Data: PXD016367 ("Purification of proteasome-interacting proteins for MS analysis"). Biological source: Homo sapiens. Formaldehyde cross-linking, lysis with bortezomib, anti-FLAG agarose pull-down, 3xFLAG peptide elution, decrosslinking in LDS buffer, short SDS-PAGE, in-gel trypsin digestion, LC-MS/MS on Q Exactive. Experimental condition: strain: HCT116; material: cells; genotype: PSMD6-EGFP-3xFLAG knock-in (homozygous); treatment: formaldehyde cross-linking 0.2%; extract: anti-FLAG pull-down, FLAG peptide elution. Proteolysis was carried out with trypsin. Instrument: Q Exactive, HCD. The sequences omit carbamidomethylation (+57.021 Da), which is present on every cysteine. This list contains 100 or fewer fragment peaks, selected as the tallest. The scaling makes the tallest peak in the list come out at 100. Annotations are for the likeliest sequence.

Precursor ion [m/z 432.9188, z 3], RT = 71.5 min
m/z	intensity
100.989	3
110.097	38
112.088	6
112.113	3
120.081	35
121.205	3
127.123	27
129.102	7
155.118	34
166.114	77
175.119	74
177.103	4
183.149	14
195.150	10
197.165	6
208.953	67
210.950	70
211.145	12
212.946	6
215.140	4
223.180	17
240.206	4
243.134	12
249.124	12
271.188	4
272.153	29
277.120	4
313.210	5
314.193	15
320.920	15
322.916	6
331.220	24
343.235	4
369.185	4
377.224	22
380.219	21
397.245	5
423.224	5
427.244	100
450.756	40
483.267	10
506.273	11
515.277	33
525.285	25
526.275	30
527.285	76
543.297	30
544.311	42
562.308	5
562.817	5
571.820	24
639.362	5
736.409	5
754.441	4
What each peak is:
m/z 112.09: imm R-NH3
m/z 120.08: imm F
m/z 127.12: a1
m/z 155.12: b1
m/z 166.11: y2++
m/z 175.12: y1
m/z 183.15: internal PL-CO
m/z 211.15: internal PL
m/z 215.14: internal IE-CO
m/z 240.21: a2
m/z 243.13: internal IE
m/z 249.12: internal EF-CO
m/z 272.15: y4++
m/z 277.12: internal EF
m/z 313.21: y2-H2O
m/z 314.19: y2-NH3
m/z 331.22: y2
m/z 369.19: internal PDR
m/z 377.22: y6++
m/z 380.22: b3-NH3
m/z 397.25: b3
m/z 423.22: internal PLPD
m/z 427.24: precursor-NH3+++
m/z 450.76: y7++
m/z 506.27: y8-H2O++
m/z 515.28: y8++
m/z 525.29: y4-H2O
m/z 526.28: y4-NH3
m/z 527.29: b4-NH3
m/z 543.30: y4
m/z 544.31: b4
m/z 562.82: y9-H2O++
m/z 571.82: y9++
m/z 639.36: y5-NH3
m/z 736.41: y6-NH3
Proposed peptide: [+26.0157]-KIEFPLPDRR
Match probability: 0.90
Calculated monoisotopic mass: 1295.7350 Da | Mass error: -0.3 ppm | Intensity explained: 75% | From protein: 26S proteasome regulatory subunit 6B (PSMC4, P43686) | Species: Homo sapiens | Residues whose order the peaks leave open: P5-L6, P7-D8